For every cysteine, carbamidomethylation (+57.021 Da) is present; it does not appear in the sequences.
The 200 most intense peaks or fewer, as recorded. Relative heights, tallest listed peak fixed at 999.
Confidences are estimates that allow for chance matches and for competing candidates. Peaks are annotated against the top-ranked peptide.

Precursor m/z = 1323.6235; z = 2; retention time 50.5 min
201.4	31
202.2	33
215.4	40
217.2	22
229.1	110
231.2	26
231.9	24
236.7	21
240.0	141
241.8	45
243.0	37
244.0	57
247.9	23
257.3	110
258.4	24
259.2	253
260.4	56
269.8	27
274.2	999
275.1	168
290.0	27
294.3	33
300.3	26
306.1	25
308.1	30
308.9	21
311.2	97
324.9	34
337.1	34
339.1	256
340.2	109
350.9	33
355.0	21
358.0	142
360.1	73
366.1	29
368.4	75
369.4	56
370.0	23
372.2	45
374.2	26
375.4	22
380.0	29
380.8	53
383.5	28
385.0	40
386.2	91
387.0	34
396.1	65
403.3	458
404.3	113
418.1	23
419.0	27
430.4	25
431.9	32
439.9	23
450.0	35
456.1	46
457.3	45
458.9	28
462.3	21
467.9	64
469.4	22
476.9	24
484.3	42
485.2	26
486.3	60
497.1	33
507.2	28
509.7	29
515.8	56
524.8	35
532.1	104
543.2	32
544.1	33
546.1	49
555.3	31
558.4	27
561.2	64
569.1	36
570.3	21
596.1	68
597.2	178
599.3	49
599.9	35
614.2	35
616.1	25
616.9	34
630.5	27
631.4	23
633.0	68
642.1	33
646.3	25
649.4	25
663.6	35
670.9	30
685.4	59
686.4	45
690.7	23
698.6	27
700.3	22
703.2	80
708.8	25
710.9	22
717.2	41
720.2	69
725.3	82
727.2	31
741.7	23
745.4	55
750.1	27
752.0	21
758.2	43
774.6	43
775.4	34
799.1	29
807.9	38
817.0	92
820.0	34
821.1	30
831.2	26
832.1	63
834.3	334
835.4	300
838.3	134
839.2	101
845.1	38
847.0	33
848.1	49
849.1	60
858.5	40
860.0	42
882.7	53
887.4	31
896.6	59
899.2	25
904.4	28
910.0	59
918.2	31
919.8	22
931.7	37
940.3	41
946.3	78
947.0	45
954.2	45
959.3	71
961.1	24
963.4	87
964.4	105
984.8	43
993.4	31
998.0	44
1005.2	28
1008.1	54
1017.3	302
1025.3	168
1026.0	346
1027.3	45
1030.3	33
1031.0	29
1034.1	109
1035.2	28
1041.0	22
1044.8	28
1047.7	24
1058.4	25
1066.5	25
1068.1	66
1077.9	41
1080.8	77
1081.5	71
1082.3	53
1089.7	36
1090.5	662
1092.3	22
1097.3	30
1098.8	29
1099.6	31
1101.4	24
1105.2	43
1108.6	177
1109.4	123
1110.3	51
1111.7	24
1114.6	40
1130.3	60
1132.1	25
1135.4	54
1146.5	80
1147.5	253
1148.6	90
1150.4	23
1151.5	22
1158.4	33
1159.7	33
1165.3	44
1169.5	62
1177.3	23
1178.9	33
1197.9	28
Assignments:
274.2  y2+
403.3  y3+
532.1  y4+
720.2  y6+
834.3  y7+
963.4  y8+
1147.5  y10+
1026.0  y17++
240.0  b2+
339.1  b3+
597.2  b5+
725.3  b6+
838.3  b7+
1108.6  b9+
386.2  y3-NH3+
1017.3  y9-NH3+
311.2  a3+
1090.5  b9-H2O+ or y18++
387.0  y3-NH3+ isotope
404.3  y3+ isotope
1148.6  y10+ isotope
Putative peptide: (-17.03)-QQVEEQINRFDELAENSTEEVR [0.99]
Mods: cyclisation to pyroglutamate on the N-terminus
Calculated mass: 2645.2205 Da
Error: +4.5 ppm
Cleavages seen: 13 of 21
From protein: Aminopyrimidine aminohydrolase (tenA, P25052)
Organism: Bacillus subtilis
Neutral mass: 2645.232 Da
Residues the ladder does not order: Q1-Q2, N8-R9, F10-E12, L13-A14, S17-T18, V21-R22

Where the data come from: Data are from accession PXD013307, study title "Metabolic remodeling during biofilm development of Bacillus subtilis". Organism of origin: Bacillus subtilis subsp. subtilis NCIB 3610 = ATCC 6051 = DSM 10. Sample details: strain: NCIB 3610; material: pellicle biofilm cells; time: 28 h. Digest: trypsin. Fragmentation = HCD. Fragments were measured at unit resolution, so match them within 0.5 m/z.